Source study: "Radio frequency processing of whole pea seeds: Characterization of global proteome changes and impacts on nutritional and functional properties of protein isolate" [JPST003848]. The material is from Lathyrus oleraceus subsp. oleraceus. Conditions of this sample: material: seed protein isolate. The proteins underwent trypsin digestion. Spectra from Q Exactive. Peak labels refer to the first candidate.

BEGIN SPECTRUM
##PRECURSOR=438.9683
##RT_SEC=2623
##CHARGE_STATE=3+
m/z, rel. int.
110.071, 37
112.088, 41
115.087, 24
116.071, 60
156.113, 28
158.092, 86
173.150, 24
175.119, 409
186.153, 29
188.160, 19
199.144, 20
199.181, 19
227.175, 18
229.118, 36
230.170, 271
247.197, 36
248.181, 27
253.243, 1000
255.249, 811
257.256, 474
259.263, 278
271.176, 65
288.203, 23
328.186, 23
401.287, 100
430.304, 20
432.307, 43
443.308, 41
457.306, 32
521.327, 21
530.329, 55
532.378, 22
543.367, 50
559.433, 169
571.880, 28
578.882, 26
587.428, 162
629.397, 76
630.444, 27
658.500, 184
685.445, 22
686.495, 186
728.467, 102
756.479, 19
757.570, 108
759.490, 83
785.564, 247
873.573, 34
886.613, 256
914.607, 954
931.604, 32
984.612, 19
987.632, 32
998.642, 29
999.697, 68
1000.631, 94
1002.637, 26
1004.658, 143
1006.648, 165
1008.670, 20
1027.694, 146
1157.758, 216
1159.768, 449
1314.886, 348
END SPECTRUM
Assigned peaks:
175.119	y1 +R
288.203	y2 +L
401.287	y3 +I
530.329	y4 +E
629.397	y5 +V
728.467	y6 +V
587.428	b1 +(tmt)-K(tmt)
686.495	b2 +V
785.564	b3 +V
914.607	b4 +E
1027.694	b5 +I
158.092	y1-NH3
271.176	y2-NH3
559.433	a1
658.500	a2
757.570	a3
886.613	a4
999.697	a5
1314.886	precursor
328.186	int. VVE
112.088	R-NH3 immonium
230.170	tag ion
Best candidate: (tmt)-K(tmt)VVEILR (99%)
Modifications: a TMT 6/10/11-plex tag on the N-terminus and a TMT 6/10/11-plex tag on K1; Precursor error: +2.3 ppm; Share of listed intensity explained: 47%; Bonds covered: 6 of 6; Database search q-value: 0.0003